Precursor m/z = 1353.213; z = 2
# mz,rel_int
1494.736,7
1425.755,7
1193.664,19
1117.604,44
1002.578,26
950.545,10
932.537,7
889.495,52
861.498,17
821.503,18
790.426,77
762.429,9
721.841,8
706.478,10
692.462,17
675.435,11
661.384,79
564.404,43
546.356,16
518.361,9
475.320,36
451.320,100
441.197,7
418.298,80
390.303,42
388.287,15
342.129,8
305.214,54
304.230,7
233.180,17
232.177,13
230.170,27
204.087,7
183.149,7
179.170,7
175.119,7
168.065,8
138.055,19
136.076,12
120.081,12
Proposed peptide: (tmtpro)-LGADEVIDYTMGSVEEQLK(tmtpro), 0.99
Theoretical neutral mass: 2704.4126 Da; Matched intensity: 82%; Backbone bonds with an ion: 15 of 18; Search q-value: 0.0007; Source protein: Reticulon 4 interacting protein 1 (Rtn4ip1, A0ABK0LH61); Protein's organism: Rattus norvegicus
Peak assignments:
451.320 y1
418.298 b1
661.384 b4
790.426 b5
305.214 tag ion
889.495 b6
1117.604 b8
564.404 y2
390.303 a1
475.320 b2
1002.578 b7
1193.664 y8
821.503 y4
692.462 y3
861.498 a6
546.356 b3
136.076 imm(Y)
675.435 y3-NH3
950.545 y5
762.429 a5
518.361 a3
1425.755 y10
1494.736 b11-H2O
932.537 y5-H2O

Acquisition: Sample from Rattus norvegicus. Sample conditions: material: whole brain. Cleavage enzyme: trypsin. Fragmentation by HCD; spectra measured on Orbitrap Fusion.